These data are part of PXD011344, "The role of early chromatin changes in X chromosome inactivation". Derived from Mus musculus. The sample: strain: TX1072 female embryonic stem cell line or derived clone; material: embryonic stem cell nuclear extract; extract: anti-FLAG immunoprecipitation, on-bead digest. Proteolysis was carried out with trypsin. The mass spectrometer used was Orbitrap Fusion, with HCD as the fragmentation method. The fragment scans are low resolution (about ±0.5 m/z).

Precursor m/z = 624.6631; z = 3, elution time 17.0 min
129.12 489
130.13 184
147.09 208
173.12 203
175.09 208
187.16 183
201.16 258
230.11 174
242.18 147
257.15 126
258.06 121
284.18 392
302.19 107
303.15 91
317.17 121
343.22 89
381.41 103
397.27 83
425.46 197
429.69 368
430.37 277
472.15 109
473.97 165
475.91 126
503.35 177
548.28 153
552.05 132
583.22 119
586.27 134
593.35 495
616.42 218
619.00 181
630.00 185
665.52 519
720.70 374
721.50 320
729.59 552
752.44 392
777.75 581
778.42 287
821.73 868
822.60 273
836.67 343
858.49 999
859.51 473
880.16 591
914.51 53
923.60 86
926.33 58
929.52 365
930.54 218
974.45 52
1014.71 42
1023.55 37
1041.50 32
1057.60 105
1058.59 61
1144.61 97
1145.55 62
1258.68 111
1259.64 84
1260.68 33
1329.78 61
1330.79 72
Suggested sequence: ISTLQANSQAPEESIKR [0.99]
Chemical formula: C78H134N24O29
Calculated monoisotopic mass: 1870.9749 Da
Explained intensity: 50%
Cleavages seen: 13 of 16
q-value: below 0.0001
Precursor neutral mass: 1870.967 Da
Residues whose order the peaks leave open: S14-K16
Peak labels: 173.12 [a2] | 175.09 [y1] | 201.16 [b2] | 284.18 [b3-18] | 302.19 [b3] | 381.41 [y6^2] | 397.27 [b4-18] | 429.69 [y7^2] | 472.15 [b9^2] | 503.35 [y4] | 586.27 [a6] | 619.00 [p-18^3] | 630.00 [y11^2] | 665.52 [y12^2] | 729.59 [y13^2] | 836.67 [y15^2] | 858.49 [y7] | 859.51 [y7 isotope] | 880.16 [y16^2] | 926.33 [b9-17] | 929.52 [y8] | 930.54 [y8 isotope] | 1014.71 [b10] | 1057.60 [y9] | 1058.59 [y9 isotope] | 1144.61 [y10] | 1145.55 [y10 isotope] | 1258.68 [y11] | 1259.64 [y11 isotope] | 1329.78 [y12]